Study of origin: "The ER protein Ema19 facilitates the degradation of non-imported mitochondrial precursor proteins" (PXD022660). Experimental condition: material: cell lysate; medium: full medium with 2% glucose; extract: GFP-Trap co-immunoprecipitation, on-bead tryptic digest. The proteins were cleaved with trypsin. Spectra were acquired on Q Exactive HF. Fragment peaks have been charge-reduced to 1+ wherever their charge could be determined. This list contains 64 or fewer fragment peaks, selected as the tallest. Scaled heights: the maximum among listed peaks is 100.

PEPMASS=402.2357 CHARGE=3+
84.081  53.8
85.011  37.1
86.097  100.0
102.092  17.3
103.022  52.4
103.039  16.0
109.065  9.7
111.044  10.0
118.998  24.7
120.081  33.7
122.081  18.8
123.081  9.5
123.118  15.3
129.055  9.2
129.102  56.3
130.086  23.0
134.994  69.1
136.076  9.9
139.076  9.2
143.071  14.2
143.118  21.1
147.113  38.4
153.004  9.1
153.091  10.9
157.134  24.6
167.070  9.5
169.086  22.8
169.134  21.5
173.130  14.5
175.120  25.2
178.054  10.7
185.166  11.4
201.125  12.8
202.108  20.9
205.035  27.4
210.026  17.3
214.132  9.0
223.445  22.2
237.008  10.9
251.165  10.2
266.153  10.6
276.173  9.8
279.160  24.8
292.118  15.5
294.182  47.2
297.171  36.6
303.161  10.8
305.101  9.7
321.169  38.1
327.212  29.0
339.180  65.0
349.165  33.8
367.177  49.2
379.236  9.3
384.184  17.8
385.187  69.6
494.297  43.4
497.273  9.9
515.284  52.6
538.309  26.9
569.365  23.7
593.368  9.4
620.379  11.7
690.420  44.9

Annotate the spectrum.
147.113 → y1
294.182 → y2
494.297 → y4
593.368 → y5
690.420 → y6
515.284 → b5
129.102 → y1-H2O
130.086 → y1-NH3
276.173 → y2-H2O
384.184 → b4-H2O
497.273 → b5-H2O
84.081 → K-NH3 immonium
86.097 → L/I immonium
120.081 → F immonium

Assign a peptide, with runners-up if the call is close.
#1 KADSLPVTVFK [99%]

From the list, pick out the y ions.
y1, y2, y4, y5 and y6.

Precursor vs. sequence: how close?
The calculated m/z equals 402.2361; accordingly, the error equals -0.9 ppm.

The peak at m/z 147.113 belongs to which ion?
At m/z 147.113 the ion is y1, which denotes the last residue (K), charge 1+.

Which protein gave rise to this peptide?
Cytoplasmic export protein 1 (CEX1, Q12453, Saccharomyces cerevisiae), residues 38 to 48.